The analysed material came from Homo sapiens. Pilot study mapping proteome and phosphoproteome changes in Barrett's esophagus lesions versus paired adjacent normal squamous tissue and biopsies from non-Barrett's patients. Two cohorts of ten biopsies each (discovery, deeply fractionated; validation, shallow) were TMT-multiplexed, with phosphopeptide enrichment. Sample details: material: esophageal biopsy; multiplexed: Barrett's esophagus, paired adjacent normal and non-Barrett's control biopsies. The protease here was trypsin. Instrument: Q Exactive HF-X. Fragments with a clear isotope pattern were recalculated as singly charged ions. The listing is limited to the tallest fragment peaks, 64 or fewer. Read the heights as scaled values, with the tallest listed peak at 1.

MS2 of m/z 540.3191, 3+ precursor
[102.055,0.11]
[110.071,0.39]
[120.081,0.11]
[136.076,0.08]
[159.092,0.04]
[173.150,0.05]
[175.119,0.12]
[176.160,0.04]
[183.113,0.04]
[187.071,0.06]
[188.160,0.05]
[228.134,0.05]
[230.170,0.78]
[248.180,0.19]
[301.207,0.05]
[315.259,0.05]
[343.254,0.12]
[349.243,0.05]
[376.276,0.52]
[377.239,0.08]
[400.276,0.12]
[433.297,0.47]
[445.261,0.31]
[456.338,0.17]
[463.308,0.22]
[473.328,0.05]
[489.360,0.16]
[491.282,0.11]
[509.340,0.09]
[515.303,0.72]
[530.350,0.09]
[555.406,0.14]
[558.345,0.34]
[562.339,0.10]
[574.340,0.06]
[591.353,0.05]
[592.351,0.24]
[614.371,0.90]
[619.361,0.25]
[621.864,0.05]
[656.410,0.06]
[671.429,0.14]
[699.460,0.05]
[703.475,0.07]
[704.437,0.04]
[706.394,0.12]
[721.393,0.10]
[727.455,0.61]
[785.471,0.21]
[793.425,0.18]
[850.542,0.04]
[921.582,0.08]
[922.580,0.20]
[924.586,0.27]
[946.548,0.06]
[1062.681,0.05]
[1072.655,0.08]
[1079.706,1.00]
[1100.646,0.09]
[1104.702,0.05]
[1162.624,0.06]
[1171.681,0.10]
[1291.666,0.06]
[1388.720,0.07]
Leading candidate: [TMT6plex]-SQILNLEESK[TMT6plex]
Reliability: very high
Alternative assignments: none in contention
Modified residues: a TMT 6/10/11-plex tag on the N-terminus and a TMT 6/10/11-plex tag on K10
Calculated monoisotopic mass: 1617.9343 Da
Precursor error: +0.7 ppm
Intensity explained: 27%
Protein match: Potassium voltage-gated channel subfamily E member 2 (KCNE2, Q9Y6J6)
Location: 98-107
Organism: Homo sapiens
Residues the ladder does not order: S1-Q2
What each peak is: 102.055: imm. E, 230.170: cleaved tag, 376.276: y1, 445.261: b2, 463.308: y2, 530.350: a3, 558.345: b3, 574.340: y3-H2O, 592.351: y3, 671.429: b4, 721.393: y4, 785.471: b5